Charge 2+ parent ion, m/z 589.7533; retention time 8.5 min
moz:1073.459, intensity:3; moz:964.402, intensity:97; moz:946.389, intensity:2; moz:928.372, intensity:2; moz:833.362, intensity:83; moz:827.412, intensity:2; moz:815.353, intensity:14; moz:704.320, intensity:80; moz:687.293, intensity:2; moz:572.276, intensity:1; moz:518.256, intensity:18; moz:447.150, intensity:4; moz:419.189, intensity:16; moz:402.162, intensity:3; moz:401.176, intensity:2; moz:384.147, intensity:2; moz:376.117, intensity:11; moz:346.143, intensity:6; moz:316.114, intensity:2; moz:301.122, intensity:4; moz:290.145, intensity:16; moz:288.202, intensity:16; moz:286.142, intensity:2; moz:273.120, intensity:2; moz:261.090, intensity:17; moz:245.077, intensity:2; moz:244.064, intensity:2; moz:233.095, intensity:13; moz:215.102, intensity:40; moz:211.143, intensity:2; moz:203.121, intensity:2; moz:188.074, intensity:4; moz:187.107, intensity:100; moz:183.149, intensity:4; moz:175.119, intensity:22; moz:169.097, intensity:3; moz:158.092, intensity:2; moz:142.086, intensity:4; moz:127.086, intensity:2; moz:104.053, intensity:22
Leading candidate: DVMEDAVEDR, 0.99
Modified residues: none
Molecular formula: C46H75N13O21S
Explained intensity: 92%
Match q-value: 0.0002
Neutral mass: 1177.492 Da
Order taken from the database: D1-V2, D5-A6
Fragment annotation:
- 175.119: y1
- 290.145: y2
- 419.189: y3
- 518.256: y4
- 704.320: y6
- 833.362: y7
- 964.402: y8
- 215.102: b2
- 346.143: b3
- 158.092: y1-NH3
- 273.120: y2-NH3
- 401.176: y3-H2O
- 402.162: y3-NH3
- 286.142: y5-H2O(2+)
- 687.293: y6-NH3
- 815.353: y7-H2O
- 946.389: y8-H2O
- 187.107: a2
- 233.095: internal ME-CO
- 245.077: internal ED
- 261.090: internal ME
- 316.114: internal EDA
- 376.117: internal MED
- 447.150: internal MEDA
- 104.053: immonium M

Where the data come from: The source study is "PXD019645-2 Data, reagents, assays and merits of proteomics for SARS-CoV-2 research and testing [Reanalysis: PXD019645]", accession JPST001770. enzyme=trypsin. Recorded on Orbitrap Fusion Lumos.